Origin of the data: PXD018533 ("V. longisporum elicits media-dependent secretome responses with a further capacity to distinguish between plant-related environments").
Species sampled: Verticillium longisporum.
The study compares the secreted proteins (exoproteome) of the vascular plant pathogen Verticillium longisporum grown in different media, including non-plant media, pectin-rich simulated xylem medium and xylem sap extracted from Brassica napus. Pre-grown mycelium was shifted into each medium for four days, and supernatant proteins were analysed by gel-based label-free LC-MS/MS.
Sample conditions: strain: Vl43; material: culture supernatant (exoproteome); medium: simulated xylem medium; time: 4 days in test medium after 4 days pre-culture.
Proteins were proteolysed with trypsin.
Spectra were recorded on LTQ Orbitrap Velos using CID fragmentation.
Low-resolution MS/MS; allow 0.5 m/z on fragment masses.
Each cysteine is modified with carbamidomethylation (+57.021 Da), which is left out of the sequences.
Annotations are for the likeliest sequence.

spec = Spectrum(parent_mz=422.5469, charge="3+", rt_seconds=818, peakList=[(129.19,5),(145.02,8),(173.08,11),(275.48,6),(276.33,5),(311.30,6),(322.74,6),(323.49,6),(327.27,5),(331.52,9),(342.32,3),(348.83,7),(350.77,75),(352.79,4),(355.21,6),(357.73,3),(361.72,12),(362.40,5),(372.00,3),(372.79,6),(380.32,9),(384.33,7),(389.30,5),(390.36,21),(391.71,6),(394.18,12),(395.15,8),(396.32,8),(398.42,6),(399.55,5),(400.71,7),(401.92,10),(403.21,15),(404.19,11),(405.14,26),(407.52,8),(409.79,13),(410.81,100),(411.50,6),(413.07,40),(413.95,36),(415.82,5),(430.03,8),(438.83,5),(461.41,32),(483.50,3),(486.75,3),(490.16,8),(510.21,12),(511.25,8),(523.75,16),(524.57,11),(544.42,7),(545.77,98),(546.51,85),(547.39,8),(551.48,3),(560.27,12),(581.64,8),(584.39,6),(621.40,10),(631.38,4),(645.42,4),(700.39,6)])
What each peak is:
546.51,b10^2+
461.41,y4
390.36,y3
403.21,b7^2+
361.72,y6^2+
621.40,y5
544.42,b5
311.30,y5^2+
438.83,b8^2+
645.42,b6
Top candidate: KTSLNTCANTR (confidence 0.99)
Monoisotopic mass: 1264.6194 Da
Mass error: -0.4 ppm
Matched intensity: 22%
Bonds covered: 5 of 10
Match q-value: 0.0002
Neutral mass: 1264.619 Da